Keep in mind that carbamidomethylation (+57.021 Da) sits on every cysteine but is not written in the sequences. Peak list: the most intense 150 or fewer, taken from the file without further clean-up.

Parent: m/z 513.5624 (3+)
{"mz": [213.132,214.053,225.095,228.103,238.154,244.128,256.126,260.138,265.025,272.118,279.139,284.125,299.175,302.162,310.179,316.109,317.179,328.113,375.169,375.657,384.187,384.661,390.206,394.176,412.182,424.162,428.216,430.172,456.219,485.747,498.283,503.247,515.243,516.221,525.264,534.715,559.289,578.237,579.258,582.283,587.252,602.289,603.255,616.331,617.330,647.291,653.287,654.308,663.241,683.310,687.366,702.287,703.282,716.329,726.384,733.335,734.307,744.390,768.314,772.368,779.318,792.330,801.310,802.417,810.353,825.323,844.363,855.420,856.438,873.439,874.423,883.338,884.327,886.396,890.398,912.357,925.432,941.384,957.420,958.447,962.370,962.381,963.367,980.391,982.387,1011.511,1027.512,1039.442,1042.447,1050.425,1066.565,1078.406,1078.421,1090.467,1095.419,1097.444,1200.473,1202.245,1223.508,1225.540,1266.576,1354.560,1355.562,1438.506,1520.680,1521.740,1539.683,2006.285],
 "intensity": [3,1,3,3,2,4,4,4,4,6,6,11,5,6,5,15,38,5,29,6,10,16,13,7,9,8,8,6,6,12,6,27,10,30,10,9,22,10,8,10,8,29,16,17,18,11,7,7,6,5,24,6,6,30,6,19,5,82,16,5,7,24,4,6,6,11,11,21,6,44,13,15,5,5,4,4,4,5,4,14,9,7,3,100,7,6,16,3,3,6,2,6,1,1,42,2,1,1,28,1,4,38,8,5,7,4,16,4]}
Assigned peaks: 316.11 -> y2 +CH, 516.22 -> y4 +TV, 653.29 -> y5 +H, 768.31 -> y6 +D, 384.66 -> y6++, 883.34 -> y7 +D, 980.39 -> y8 +P, 1095.42 -> y9 +D, 1223.51 -> y10 +K, 1354.56 -> y11 +M, 734.31 -> y12++ +I, 559.29 -> b5, 886.40 -> b8 +PDD, 375.66 -> y6-H2O++, 962.38 -> y8-H2O, 603.26 -> y10-H2O++, 683.31 -> b12-H2O++, 328.11 -> int DPD, 375.17 -> int MKD, 1355.56 -> y11 isotope
Interpretation: AIMKDPDDHTVCH
Chance of being right: 99%
Modified residues: only the fixed ones
Calculated mass: 1537.6653 Da
Error: +0.0 ppm
Intensity explained: 33%
Backbone bonds with an ion: 10 of 12
Source protein: NADH-cytochrome b5 reductase 3 (CYB5R3, P00387)
Position in protein: 193-205
Protein's organism: Homo sapiens
Measured neutral mass: 1537.665 Da
Termini: one end was not made by the enzyme

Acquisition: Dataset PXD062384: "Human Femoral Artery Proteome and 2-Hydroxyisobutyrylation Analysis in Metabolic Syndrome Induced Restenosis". The sample derives from Homo sapiens. The protein sample was treated with trypsin for digestion. Measurements were performed with timsTOF Pro as the instrument. These are deconvoluted peaks, so an ion of higher charge, the precursor included, can appear at its 1+ m/z.